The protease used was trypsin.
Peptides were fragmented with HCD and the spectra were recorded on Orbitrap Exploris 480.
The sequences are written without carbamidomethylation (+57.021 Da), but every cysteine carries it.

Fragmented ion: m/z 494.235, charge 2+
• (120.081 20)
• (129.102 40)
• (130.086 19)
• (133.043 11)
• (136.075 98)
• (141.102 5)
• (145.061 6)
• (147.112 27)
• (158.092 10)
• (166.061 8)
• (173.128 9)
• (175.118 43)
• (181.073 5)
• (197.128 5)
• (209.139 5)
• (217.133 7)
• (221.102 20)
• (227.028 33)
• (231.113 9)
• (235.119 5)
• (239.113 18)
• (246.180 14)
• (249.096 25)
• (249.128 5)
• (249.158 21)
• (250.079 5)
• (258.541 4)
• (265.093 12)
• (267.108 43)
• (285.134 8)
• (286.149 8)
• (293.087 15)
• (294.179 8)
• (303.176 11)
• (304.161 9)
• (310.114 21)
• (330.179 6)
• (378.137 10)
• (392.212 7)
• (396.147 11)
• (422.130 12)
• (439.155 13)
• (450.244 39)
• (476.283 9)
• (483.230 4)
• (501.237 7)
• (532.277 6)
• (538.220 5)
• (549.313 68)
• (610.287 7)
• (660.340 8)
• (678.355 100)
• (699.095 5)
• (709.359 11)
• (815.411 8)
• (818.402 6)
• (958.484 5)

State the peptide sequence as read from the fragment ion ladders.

The neutral mass is 986.455 Da for the 2+ precursor at m/z 494.235.

For the y series, read from the C-terminus and start from water plus a proton (19.018):
y1 175.118: +156.100 = R
y2 303.176: +128.058 = Q
y3 450.244: +147.068 = F
y4 549.313: +99.069 = V
y5 678.355: +129.042 = E
y6 815.411: +137.056 = H
Delta mass, final y ion to intact peptide (MH+): 172.05 = a gap that fits D + G (order open)

Take a proton (1.007) as the start and read the b series from the N-terminus:
b 310.114: +309.107 = an unresolved gap
b 439.155: +129.041 = E
b 538.220: +99.065 = V
Step from the final b ion to the whole peptide (MH+ - H2O): 431.23 = an unresolved gap

Putting the steps together: <gap 172.05>HEVFQR. This is not a full sequence.

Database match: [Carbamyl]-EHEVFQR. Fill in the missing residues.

- [Carbamyl]-E: calculated 172.048, observed 172.05
Whole peptide: calculated 986.457 Da, measured 986.455.

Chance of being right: 90%
Identified fragments: {"120.081": "Imm-F", "145.061": "a1+", "158.092": "y1-NH3+", "175.118": "y1+", "286.149": "y2-NH3+", "303.176": "y2+", "310.114": "b2+", "439.155": "b3+", "450.244": "y3+", "538.220": "b4+", "549.313": "y4+", "660.340": "y5-H2O+", "678.355": "y5+", "815.411": "y6+"}